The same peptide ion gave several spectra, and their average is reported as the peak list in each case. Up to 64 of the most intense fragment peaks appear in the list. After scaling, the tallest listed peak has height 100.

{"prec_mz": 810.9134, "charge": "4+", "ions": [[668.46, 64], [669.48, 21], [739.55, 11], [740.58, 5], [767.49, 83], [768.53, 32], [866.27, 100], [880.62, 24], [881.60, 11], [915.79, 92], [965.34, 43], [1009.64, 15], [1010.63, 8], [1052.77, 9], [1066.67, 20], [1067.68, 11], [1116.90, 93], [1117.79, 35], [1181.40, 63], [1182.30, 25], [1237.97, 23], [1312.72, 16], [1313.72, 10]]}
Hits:
1. HVVFGQVLEGMDVVSLIESQETDRGDRPK, 0.90
Mods: none
Molecular formula: C139H226N40O47S
Monoisotopic mass: 3239.6245 Da
Stretches of unproven order: H1-Q6, M11-D12, S15-K29
Explained peaks: y15^2 866.27, y20^2 1116.90, y16^2 915.79, b7 767.49, b6 668.46, y21^2 1181.40, y17^2 965.34, b7 M+1 768.53, b8 880.62, y22^2 1237.97, b6 M+1 669.48, b10 1066.67, b12 1312.72, b9 1009.64, a7 739.55, b8 M+1 881.60, b10 M+1 1067.68, b12 M+1 1313.72, b9 M+1 1010.63

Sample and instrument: The sample was sourced from Zea mays. Fragmentation method: HCD. Fragments were measured at unit resolution, so match them within 0.5 m/z.